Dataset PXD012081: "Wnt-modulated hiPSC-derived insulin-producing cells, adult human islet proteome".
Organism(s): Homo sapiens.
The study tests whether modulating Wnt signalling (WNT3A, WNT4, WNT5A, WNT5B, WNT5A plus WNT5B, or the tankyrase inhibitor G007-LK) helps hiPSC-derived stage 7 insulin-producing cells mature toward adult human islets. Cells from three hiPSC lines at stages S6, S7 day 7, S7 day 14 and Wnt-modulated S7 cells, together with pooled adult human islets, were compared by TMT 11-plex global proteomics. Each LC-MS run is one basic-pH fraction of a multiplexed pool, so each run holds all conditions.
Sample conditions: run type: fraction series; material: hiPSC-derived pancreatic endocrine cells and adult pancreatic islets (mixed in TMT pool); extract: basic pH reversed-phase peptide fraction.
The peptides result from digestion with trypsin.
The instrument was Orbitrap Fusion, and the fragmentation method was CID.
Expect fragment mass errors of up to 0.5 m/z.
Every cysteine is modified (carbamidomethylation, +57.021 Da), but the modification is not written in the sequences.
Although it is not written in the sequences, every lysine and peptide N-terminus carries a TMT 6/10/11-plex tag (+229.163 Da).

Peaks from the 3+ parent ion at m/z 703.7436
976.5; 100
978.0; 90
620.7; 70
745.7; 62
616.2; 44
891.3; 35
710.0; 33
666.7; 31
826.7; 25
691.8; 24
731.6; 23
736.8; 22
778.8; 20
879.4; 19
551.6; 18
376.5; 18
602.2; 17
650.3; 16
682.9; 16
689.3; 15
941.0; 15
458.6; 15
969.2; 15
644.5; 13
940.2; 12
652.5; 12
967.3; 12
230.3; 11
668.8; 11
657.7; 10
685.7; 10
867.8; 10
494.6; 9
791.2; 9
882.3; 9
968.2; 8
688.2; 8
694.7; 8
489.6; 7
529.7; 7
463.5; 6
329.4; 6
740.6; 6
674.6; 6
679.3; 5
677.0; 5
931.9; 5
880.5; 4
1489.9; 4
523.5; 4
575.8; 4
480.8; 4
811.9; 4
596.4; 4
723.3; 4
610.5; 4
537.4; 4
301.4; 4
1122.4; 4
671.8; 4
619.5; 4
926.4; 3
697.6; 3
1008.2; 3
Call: VEATKNETSAPFK
Confidence: secure, 99%
PTMs: only the fixed ones; Matched intensity: 50%; Backbone bonds with an ion: 10 of 12; From protein: Bifunctional glutamate/proline--tRNA ligase (EPRS1, P07814); Protein positions: 721-733; Measured neutral mass: 2108.209 Da; Order not fixed by the main ion series: K5-E7
Peak labels:
* 376.5 = y1
* 523.5 = y2
* 620.7 = y3
* 691.8 = y4
* 778.8 = y5
* 740.6 = y9++
* 791.2 = y10++
* 826.7 = y11++
* 891.3 = y12++
* 329.4 = b1
* 458.6 = b2
* 529.7 = b3
* 616.2 = b7++
* 666.7 = b8++
* 710.0 = b9++
* 745.7 = b10++
* 867.8 = b12++
* 674.6 = y4-NH3
* 731.6 = y9-H2O++
* 882.3 = y12-H2O++
* 657.7 = b8-H2O++
* 736.8 = b10-H2O++
* 301.4 = a1
* 551.6 = b6++ or y11+++